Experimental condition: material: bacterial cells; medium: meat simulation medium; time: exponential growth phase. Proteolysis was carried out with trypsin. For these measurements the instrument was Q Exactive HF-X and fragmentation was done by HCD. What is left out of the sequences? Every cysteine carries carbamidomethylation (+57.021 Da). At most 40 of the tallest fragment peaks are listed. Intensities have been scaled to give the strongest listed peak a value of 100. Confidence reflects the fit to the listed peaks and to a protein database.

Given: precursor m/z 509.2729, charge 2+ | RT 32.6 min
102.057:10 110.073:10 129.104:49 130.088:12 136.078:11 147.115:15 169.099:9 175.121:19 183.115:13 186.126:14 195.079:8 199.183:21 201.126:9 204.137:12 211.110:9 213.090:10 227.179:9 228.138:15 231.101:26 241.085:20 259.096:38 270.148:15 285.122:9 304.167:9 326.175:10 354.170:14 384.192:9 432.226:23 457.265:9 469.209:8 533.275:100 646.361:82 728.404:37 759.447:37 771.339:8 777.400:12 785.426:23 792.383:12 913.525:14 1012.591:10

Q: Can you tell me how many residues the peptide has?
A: Residue count: 8.

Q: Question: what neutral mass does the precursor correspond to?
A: That works out to 1016.531 Da: (m/z − 1.00728) × 2.

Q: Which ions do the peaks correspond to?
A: y1 +R 175.121, y2 +E 304.167, y3 +Q 432.226, y4 +T 533.275, y5 +L 646.361, y6 +I 759.447, b2 +EE 259.096, b2-H2O 241.085, b3-H2O 354.170, a1 102.057, a2 231.101, int. IL-CO 199.183, int. IL 227.179

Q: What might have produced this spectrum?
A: EEILTQER (prob. 0.99)

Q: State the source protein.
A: Sensor histidine kinase (MX635_04825, A0AAW8R8N8, Carnobacterium divergens), residues 148 to 155 (not unique: other genes encoding it, 2).

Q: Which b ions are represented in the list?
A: b2.

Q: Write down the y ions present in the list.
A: y1, y2, y3, y4, y5 and y6.

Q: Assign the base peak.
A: The annotation at m/z 533.275 is y4, which stands for the last 4 residues (TQER), charge 1+.